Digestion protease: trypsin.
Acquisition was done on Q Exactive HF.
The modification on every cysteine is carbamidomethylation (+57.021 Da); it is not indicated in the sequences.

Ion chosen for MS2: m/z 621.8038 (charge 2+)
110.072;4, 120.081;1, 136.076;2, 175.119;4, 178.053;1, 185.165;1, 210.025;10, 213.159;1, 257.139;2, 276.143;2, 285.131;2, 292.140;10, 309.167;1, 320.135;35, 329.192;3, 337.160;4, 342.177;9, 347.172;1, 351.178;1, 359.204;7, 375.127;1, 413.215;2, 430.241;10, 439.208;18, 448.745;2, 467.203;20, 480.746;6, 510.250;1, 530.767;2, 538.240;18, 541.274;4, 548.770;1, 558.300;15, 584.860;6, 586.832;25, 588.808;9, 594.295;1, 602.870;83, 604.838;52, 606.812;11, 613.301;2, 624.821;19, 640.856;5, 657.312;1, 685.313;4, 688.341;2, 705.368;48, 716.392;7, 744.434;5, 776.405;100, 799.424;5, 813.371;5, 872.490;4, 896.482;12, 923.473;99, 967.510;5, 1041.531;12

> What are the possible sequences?
[-17.0265]-QAHFAFQAPSR - confident, 99%

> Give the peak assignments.
175.119,y1
359.204,y3
430.241,y4
558.300,y5
705.368,y6
776.405,y7
923.473,y8
530.767,y9 2+
320.135,b3
467.203,b4
538.240,b5
685.313,b6
813.371,b7
342.177,y3-NH3
413.215,y4-NH3
541.274,y5-NH3
688.341,y6-NH3
292.140,a3
439.208,a4
657.312,a6
347.172,int. AFQ
110.072,Imm-H
120.081,Imm-F